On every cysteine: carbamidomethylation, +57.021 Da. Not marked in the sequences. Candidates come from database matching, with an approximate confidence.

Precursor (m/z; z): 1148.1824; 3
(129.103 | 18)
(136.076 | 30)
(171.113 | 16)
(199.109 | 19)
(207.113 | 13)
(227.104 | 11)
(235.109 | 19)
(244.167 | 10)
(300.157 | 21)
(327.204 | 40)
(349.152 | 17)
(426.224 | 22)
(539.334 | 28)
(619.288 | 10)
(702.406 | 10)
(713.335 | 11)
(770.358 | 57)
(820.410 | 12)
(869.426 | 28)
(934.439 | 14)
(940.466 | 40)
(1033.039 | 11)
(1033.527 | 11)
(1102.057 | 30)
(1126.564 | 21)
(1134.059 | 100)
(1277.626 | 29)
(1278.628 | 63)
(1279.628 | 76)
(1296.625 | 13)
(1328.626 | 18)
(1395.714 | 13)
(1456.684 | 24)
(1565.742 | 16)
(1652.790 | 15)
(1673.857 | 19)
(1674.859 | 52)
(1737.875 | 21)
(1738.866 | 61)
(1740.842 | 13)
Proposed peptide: YANPEIM[+15.9949]IM[+15.9949]ENGYGEELGASDSVAVGTADHNR
Match probability: 90%
Modifications: oxidation on M7 and oxidation on M9 | Chemical formula: C143H220N40O55S2 | Precursor mass error: +4.8 ppm | Share of listed intensity explained: 34% | Order taken from the database: Y1-A2, P4-L17, G18-A19, S20-D21, S22-V23, T27-D29, H30-R32
Fragment ions: 136.076 [Imm-Y] | 207.113 [a2] | 235.109 [b2] | 300.157 [int(ELG)] | 327.204 [int(VAVG)] | 349.152 [b3] | 426.224 [y3] | 713.335 [y6] | 770.358 [y7] | 869.426 [y8] | 940.466 [y9] | 1126.564 [y11] | 1328.626 [y13] | 1456.684 [y15]

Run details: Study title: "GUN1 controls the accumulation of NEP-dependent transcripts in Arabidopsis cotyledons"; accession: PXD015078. The biological source of the sample is Arabidopsis thaliana. Experimental condition: strain: Col-0; genotype: wild type; material: seedlings (cotyledons); treatment: none (no lincomycin); time: 6 days after sowing; extract: soluble protein fraction. Digestion was done with trypsin. Analysis was carried out on Q Exactive.